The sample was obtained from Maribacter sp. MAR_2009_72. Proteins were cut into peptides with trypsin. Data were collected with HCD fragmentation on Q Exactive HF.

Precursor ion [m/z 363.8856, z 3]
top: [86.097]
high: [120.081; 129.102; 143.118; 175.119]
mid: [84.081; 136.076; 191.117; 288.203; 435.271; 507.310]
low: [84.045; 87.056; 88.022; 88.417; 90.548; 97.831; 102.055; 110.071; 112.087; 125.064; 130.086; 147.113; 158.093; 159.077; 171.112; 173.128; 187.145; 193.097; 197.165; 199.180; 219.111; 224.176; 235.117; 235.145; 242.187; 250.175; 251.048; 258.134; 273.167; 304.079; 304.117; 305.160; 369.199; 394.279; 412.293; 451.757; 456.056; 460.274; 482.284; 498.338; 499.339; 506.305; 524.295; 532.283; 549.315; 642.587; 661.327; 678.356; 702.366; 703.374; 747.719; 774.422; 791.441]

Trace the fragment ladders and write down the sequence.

Precursor at m/z 363.8856 and 3+, hence neutral mass 1088.635 Da.

y ladder from the C-terminus, baseline water + proton = 19.018:
y1 175.119: +156.101 = R
y2 288.203: +113.084 = L/I
y3 435.271: +147.068 = F
y4 549.315: +114.044 = N
y5 678.356: +129.041 = E
y6 791.441: +113.085 = L/I
From the last y ion up to MH+: 298.20 = a gap (residues unknown)

b ions: N-terminus first, starting mass one proton (1.007):
b2 171.112: +170.105 = possibly A + V, or G + L/I (order not shown)
b4 412.293: +241.181 = possibly K + L/I (order not shown)

Between the cleavages of b 171.112 and y 791.441, by the precursor mass: 128.10 = K

So far the sequence reads (170.105 Da)KLENFLR, with masses in place of the unread parts. Mass does not tell L from I, so L stands for either.

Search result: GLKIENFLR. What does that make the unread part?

The gap of 170.105 is GL, calculated 170.106.
The whole peptide comes to 1088.634 Da, against 1088.635 measured.

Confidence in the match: 99%
Peaks accounted for:
| m/z | ion |
|---|---|
| 84.045 | imm(E-H2O) |
| 84.081 | imm(K-NH3) |
| 86.097 | imm(L/I) |
| 87.056 | imm(N) |
| 102.055 | imm(E) |
| 112.087 | imm(R-NH3) |
| 120.081 | imm(F) |
| 143.118 | a2 |
| 158.093 | y1-NH3 |
| 171.112 | b2 |
| 175.119 | y1 |
| 242.187 | int(LK) |
| 288.203 | y2 |
| 394.279 | b4-H2O |
| 412.293 | b4 |
| 435.271 | y3 |
| 451.757 | y7-NH3++ |
| 460.274 | y7++ |
| 532.283 | y4-NH3 |
| 549.315 | y4 |
| 661.327 | y5-NH3 |
| 678.356 | y5 |
| 774.422 | y6-NH3 |
| 791.441 | y6 |